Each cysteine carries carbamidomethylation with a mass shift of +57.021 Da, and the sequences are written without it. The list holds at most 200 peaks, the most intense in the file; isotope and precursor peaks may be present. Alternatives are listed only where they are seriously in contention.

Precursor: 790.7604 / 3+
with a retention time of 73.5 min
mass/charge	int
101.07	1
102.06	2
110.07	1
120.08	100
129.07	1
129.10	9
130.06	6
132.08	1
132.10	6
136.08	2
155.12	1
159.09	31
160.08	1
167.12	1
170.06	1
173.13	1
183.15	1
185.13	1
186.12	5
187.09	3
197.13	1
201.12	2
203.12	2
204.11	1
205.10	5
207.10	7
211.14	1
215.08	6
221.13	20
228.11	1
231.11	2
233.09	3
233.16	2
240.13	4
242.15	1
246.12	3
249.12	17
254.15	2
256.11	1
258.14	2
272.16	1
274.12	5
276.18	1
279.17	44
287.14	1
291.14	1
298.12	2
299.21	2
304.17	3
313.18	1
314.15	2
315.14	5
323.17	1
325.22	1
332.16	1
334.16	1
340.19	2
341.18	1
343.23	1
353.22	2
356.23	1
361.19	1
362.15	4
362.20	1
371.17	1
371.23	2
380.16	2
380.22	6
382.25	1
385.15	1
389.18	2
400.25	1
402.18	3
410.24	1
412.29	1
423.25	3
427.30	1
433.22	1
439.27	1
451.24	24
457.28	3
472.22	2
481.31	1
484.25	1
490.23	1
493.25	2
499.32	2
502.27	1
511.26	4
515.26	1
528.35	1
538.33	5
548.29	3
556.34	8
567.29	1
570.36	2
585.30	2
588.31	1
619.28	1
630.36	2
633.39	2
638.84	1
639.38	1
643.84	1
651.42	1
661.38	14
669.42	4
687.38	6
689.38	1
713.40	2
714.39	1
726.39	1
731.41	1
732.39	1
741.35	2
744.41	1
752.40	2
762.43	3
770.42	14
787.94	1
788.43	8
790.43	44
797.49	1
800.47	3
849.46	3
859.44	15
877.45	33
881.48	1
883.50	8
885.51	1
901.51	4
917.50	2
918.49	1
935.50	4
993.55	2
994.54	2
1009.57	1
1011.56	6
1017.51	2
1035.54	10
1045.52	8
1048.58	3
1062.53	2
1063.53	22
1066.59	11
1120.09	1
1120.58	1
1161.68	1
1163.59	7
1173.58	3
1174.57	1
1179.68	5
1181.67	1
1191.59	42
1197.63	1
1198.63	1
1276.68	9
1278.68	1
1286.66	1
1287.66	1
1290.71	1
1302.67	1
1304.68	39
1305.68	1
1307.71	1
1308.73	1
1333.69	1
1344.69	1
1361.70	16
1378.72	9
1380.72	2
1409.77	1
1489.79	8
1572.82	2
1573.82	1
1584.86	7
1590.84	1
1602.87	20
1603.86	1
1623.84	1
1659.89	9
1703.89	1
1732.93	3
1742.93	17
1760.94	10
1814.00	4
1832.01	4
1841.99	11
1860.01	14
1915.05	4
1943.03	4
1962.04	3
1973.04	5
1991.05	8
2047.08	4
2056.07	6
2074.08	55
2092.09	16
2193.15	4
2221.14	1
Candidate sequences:
#1 RFFPLESWQIGKIGTVMTFL (99%)
Formula: C114H172N26O27S | Mass error: -0.5 ppm | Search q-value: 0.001 | Observed mass: 2369.259 Da | Stretches of unproven order: R1-F2, E6-S7
Assigned peaks: 102.06 is immonium E | 120.08 is immonium F | 132.10 is y1 | 159.09 is immonium W | 173.13 is TV-CO internal | 183.15 is PL-CO internal | 186.12 is GK internal | 201.12 is TV internal | 203.12 is VM-CO internal | 205.10 is MT-CO internal | 211.14 is PL internal | 215.08 is MT-H2O internal | 221.13 is TF-CO internal | 231.11 is VM internal | 233.09 is MT internal | 240.13 is GTV-H2O internal | 242.15 is QI internal | 246.12 is SW-CO internal | 249.12 is TF internal | 254.15 is IGT-H2O internal | 256.11 is SW-H2O internal | 258.14 is GTV internal | 272.16 is IGT internal | 274.12 is SW internal | 276.18 is a2 | 279.17 is y2 | 299.21 is IGK internal | 304.17 is b2 | 314.15 is TVM-H2O internal | 315.14 is WQ internal | 332.16 is TVM internal | 340.19 is PLE internal | 356.23 is GKIG internal | 362.15 is MTF-H2O internal | 362.20 is y3-H2O | 371.23 is IGTV internal | 380.16 is MTF internal | 380.22 is y3 | 389.18 is GTVM internal | 400.25 is KIGT internal | 402.18 is SWQ internal | 412.29 is IGKI internal | 423.25 is a3 | 451.24 is b3 | 493.25 is y4-H2O | 511.26 is y4 | 515.26 is SWQI internal | 548.29 is b4 | 633.39 is a5 | 643.84 is b10-H2O^2 | 661.38 is b5 | 741.35 is PLESWQ internal | 849.46 is a7 | 859.44 is b7-H2O | 877.45 is b7 | 881.48 is y8 | 1009.57 is y9 | 1035.54 is a8 | 1045.52 is b8-H2O | 1048.58 is y10-H2O | 1063.53 is b8 | 1066.59 is y10 | 1120.09 is b19^2 | 1120.58 is b19^2 iso1 | 1163.59 is a9 | 1173.58 is b9-H2O | 1174.57 is b9-NH3 | 1179.68 is y11 | 1191.59 is b9 | 1276.68 is a10 | 1286.66 is b10-H2O | 1290.71 is y12-NH3 | 1304.68 is b10 | 1305.68 is b10 iso1 | 1333.69 is a11 | 1361.70 is b11 | 1489.79 is b12 | 1584.86 is b13-H2O | 1602.87 is b13 | 1659.89 is b14 | 1742.93 is b15-H2O | 1760.94 is b15 | 1832.01 is a16 | 1841.99 is b16-H2O | 1860.01 is b16 | 1973.04 is b17-H2O | 1991.05 is b17 | 2074.08 is b18-H2O | 2092.09 is b18 | 2221.14 is b19-H2O

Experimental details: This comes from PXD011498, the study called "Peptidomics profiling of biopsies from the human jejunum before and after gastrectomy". Organism: Homo sapiens. Experimental condition: material: jejunum biopsy tissue; extract: peptides, guanidine HCl homogenate, acetonitrile precipitation, HLB solid phase extraction, reduced and alkylated. Which protease was used? None; the peptides were measured undigested. The mass spectrometer was Q Exactive.